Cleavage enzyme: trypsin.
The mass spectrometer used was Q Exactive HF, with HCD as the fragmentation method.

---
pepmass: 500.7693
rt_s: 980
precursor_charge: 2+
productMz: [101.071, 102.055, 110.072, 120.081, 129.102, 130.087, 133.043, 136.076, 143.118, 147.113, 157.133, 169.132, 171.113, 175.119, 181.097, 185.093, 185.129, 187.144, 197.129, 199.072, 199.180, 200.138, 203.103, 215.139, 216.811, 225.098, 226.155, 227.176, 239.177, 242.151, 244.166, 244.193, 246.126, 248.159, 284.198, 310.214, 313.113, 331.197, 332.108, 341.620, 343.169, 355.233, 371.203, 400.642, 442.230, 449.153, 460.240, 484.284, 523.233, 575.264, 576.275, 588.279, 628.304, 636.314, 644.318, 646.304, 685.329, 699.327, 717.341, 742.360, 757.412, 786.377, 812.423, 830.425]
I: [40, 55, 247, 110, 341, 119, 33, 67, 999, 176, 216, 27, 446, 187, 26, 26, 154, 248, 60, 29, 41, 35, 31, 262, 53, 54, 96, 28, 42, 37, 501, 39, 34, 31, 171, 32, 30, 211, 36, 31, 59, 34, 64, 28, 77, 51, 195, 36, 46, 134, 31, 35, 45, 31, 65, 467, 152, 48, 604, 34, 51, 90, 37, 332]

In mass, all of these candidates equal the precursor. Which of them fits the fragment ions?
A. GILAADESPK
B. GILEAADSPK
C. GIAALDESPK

A fits best. How many b and y ions does each candidate match? 11 for A, 8 for B and 8 for C.

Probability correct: 0.99
Peak assignments:
102.055	E immonium
129.102	y1-H2O
130.087	y1-NH3
143.118	a2
147.113	y1
157.133	int LA-CO
171.113	b2
185.093	int SP
185.129	int LA
199.180	int IL-CO
226.155	y2-H2O
227.176	int IL
244.166	y2
284.198	b3
331.197	y3
332.108	int DES
355.233	b4
442.230	y4-H2O
460.240	y4
575.264	y5
646.304	y6
699.327	y7-H2O
717.341	y7
830.425	y8